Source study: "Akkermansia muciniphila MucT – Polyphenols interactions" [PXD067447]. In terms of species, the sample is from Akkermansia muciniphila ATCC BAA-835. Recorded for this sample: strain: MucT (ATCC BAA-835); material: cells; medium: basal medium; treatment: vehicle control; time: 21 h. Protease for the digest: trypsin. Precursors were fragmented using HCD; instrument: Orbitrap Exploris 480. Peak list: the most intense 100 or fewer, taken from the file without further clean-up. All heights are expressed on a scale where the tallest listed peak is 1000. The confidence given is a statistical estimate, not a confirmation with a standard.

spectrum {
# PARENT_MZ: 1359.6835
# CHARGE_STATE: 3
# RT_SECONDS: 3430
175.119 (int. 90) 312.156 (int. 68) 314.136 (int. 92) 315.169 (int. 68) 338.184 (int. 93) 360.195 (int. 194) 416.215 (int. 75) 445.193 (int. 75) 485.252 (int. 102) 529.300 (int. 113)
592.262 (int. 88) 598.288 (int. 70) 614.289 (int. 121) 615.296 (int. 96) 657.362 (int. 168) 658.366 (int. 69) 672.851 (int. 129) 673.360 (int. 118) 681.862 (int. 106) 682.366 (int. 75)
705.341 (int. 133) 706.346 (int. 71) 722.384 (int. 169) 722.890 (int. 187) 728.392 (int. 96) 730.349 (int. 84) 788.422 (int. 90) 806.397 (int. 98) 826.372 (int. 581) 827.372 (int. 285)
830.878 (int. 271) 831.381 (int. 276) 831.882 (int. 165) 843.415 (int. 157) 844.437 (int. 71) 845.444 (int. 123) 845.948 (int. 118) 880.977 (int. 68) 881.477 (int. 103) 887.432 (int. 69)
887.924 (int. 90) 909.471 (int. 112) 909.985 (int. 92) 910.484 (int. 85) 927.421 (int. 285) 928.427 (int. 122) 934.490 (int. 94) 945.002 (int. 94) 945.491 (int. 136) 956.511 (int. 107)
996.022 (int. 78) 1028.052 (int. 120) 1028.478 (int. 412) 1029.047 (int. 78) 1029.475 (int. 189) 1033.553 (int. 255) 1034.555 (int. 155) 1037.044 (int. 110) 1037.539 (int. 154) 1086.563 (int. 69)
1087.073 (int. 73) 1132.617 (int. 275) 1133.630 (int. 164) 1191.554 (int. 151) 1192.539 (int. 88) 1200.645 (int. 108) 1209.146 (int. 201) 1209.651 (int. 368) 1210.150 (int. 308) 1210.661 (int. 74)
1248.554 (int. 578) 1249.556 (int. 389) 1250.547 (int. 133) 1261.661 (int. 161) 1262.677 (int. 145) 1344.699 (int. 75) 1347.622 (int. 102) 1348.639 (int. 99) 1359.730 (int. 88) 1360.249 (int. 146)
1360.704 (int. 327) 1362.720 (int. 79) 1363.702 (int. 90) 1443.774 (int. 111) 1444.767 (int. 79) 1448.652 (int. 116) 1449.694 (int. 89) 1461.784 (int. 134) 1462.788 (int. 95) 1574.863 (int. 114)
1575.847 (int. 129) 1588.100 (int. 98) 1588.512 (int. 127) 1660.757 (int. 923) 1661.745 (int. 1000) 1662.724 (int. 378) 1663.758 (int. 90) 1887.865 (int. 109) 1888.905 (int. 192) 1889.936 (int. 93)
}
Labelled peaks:
| m/z | ion |
|---|---|
| 175.119 | y1 |
| 312.156 | b3-H2O |
| 314.136 | internal PDT |
| 315.169 | internal TVN |
| 338.184 | y2 |
| 416.215 | internal TTVN |
| 445.193 | b4 |
| 485.252 | y3 |
| 592.262 | b5 |
| 614.289 | y4 |
| 615.296 | y4+i |
| 672.851 | b12-H2O^2 |
| 681.862 | b12^2 |
| 682.366 | b12^2+i |
| 705.341 | b6 |
| 706.346 | b6+i |
| 722.384 | b13-H2O^2 |
| 722.890 | b13-NH3^2 |
| 806.397 | b7 |
| 826.372 | y6 |
| 827.372 | y6+i |
| 830.878 | y14^2 |
| 831.381 | y14^2+i |
| 831.882 | y14^2+2i |
| 845.444 | b15^2 |
| 845.948 | b15^2+i |
| 880.977 | b16^2 |
| 881.477 | b16^2+i |
| 887.432 | y15^2 |
| 909.471 | b17^2 |
| 927.421 | y7 |
| 928.427 | y7+i |
| 934.490 | b8 |
| 945.002 | b18^2 |
| 1028.478 | y8 |
| 1029.475 | y8+i |
| 1033.553 | b9 |
| 1034.555 | b9+i |
| 1037.044 | b20-H2O^2 |
| 1037.539 | b20-NH3^2 |
| 1086.563 | b21-H2O^2 |
| 1087.073 | b21-H2O^2+i |
| 1132.617 | b10 |
| 1133.630 | b10+i |
| 1191.554 | y9 |
| 1200.645 | b23-NH3^2 |
| 1209.146 | b23^2 |
| 1209.651 | b23^2+i |
| 1210.150 | b23^2+2i |
| 1210.661 | b23^2+3i |
| 1248.554 | y10 |
| 1249.556 | y10+i |
| 1261.661 | b11 |
| 1344.699 | b12-H2O |
| 1347.622 | y11 |
| 1362.720 | b12 |
| 1443.774 | b28^2 |
| 1448.652 | y12 |
| 1461.784 | b13 |
| 1462.788 | b13+i |
| 1574.863 | b14 |
| 1660.757 | y14 |
| 1887.865 | y16 |
Rank 1: TDLDFLTKVVETVIDAGATTVNIPDTVGYTTPDEFYR
ID confidence: very high
Molecular formula: C183H282N42O63
Theoretical neutral mass: 4076.0154 Da
Protein match: 2-isopropylmalate synthase (leuA, B2ULC1)
Residues: 147-183
Neutral mass: 4076.029 Da
Residues the ladder does not order: T1-D4, T19-V21, P24-D25, P32-D33